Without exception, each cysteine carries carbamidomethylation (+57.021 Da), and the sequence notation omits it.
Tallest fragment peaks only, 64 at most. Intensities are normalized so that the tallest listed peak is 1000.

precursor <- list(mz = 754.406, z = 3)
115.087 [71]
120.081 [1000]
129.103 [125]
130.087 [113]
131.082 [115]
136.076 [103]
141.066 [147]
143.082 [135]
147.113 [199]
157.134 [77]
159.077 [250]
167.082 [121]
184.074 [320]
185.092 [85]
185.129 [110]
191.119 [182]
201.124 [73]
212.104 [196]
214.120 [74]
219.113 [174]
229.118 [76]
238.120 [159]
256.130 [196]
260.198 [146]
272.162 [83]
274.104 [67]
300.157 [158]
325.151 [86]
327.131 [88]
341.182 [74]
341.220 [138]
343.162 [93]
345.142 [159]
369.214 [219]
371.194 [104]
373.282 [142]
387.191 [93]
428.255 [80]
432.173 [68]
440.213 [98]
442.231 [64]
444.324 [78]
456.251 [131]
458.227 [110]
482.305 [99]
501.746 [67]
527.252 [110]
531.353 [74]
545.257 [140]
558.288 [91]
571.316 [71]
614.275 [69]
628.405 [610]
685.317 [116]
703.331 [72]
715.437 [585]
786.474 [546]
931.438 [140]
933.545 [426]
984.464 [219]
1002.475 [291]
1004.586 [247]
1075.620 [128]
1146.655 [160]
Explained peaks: y1 at 147.113; y2 at 260.198; y3 at 373.282; y4 at 444.324; y5 at 531.353; y6 at 628.405; y7 at 715.437; y8 at 786.474; y9 at 933.545; y10 at 1004.586; y11 at 1075.620; y12 at 1146.655; b2 at 159.077; b4 at 345.142; b5 at 432.173; b6 at 545.257; b8 at 703.331; b10 at 931.438; b11 at 1002.475; y1-18 at 129.103; y1-17 at 130.087; b2-18 at 141.066; b3-18 at 212.104; b4-18 at 327.131; b6-18 at 527.252; b7-18 at 614.275; b8-18 at 685.317; b11-18 at 984.464; a2 at 131.082; internal AA-28 at 115.087; internal AA at 143.082; internal AI-28 at 157.134; internal SP-18 at 167.082; internal SP at 185.092; internal AI at 185.129; internal AF-28 at 191.119; internal SL at 201.124; internal AAA at 214.120; internal AF at 219.113; internal ID at 229.118; internal ASP-18 at 238.120; internal ASP at 256.130; internal LSA at 272.162; internal ADS at 274.104; internal AID at 300.157; internal ASPS at 343.162; internal PSAL at 369.214; internal AIDA at 371.194; internal ADSL at 387.191; F immonium at 120.081
Interpretation: GTADSLSAIDAIAAAFASPSALLK (almost certain)
Share of listed intensity explained: 86%; From protein: Deoxyhypusine hydroxylase (lia1, Q7S891); Organism: Neurospora crassa; Order not shown by the fragments: G1-T2, A3-D4, S7-A8, I9-D10

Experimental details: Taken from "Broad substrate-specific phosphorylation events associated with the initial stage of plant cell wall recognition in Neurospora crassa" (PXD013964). Biological source: Neurospora crassa. Recorded for this sample: strain: FGSC 2489; genotype: wild type; medium: Vogel's salts, pre-grown on 2% sucrose; treatment: D-xylose; dose: 2 mM; time: 2 minute. Enzymatic digestion was performed using trypsin. The mass spectrometer used for acquisition was Q Exactive.